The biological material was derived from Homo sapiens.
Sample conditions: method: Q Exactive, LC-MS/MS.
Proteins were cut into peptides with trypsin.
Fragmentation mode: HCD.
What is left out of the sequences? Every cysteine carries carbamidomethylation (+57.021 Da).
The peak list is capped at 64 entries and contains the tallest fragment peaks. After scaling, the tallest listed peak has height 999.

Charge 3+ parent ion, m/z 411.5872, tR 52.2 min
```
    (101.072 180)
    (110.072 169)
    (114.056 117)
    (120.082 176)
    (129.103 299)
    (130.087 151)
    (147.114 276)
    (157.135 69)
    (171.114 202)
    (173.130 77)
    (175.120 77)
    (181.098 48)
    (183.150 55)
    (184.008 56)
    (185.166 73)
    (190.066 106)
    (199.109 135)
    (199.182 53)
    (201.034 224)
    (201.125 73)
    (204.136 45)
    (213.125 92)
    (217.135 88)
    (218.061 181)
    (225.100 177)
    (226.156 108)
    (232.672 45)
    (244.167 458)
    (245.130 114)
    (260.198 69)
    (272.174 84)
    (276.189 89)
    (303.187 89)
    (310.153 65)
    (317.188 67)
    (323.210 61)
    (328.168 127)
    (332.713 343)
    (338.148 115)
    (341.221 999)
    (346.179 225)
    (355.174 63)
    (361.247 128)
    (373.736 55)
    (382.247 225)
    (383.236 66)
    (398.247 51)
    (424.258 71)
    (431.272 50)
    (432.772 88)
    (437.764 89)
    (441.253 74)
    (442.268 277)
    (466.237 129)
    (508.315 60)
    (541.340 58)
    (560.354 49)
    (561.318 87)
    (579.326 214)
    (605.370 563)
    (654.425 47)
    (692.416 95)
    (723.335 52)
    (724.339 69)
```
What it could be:
- [+42.0106]-ASHKLLVTPPK	99%
PTMs: acetylation on the N-terminus
Chemical formula: C57H97N15O15
Theoretical neutral mass: 1231.7289 Da
Precursor error: +8.8 ppm
Intensity explained: 54%
Peak assignments: {"147.114": "y1", "244.167": "y2", "341.221": "y3", "171.114": "y3²⁺", "442.268": "y4", "541.340": "y5", "654.425": "y6", "560.354": "y10²⁺", "114.056": "b1", "338.148": "b3", "466.237": "b4", "579.326": "b5", "692.416": "b6", "129.103": "y1-H2O", "130.087": "y1-NH3", "226.156": "y2-H2O", "323.210": "y3-H2O", "424.258": "y4-H2O", "213.125": "y4-NH3²⁺", "508.315": "y9-NH3²⁺", "561.318": "b5-H2O", "437.764": "b8-H2O²⁺", "310.153": "a3", "173.130": "internal VT-CO", "181.098": "internal TP-H2O", "199.109": "internal TP", "201.125": "internal VT", "225.100": "internal SH", "110.072": "imm(H)"}